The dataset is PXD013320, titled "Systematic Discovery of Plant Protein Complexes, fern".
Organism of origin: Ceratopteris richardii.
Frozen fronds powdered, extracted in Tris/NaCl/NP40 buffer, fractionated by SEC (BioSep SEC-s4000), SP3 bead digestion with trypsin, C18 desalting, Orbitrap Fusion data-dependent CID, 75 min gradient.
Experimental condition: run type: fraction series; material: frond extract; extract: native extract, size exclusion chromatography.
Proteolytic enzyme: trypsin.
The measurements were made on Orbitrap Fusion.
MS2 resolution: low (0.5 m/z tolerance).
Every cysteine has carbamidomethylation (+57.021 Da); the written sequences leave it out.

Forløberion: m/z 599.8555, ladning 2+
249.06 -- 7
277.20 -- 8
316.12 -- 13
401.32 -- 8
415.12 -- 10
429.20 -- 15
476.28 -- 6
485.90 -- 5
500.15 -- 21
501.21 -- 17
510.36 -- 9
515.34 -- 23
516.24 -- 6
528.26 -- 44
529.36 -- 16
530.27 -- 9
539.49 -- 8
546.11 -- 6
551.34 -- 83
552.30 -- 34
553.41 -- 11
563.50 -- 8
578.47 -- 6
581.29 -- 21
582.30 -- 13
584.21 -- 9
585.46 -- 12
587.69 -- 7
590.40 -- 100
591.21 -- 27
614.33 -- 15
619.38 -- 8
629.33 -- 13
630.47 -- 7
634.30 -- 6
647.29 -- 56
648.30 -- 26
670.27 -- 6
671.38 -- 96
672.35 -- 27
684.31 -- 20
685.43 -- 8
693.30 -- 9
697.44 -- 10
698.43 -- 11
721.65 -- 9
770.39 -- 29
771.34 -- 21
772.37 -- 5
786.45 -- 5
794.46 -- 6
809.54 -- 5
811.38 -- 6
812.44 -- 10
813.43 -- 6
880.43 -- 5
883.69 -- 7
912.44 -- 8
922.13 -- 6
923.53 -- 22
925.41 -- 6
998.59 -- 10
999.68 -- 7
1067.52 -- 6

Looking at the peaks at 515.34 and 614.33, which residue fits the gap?
The peaks are 98.99 apart, matching valine (V) with residue mass 99.07.

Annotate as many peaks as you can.
515.34 y5+ | 614.33 y6+ | 671.38 y7+ | 770.39 y8+ | 998.59 y10+ | 316.12 b3+ | 429.20 b4+ | 528.26 b5+ | 684.31 b7+ | 1067.52 y11-H2O+ | 510.36 b5-H2O+ | 880.43 b9-H2O+ | 590.40 precursor-H2O++ | 516.24 y5+ 13C | 529.36 b5+ 13C | 672.35 y7+ 13C | 685.43 b7+ 13C | 999.68 y10+ 13C

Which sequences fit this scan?
LSDLVGVTLGPK (0.99)

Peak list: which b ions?
b3, b4, b5 and b7.

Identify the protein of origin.
Uncharacterized protein (KP509_34G041900, A0A8T2QKR7), residues 92 to 103 (other genes whose proteins hold it: 1).

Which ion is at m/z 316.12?
At m/z 316.12: b3+, corresponding to the first 3 residues (LSD), charge 1+.

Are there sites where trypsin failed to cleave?
None were missed.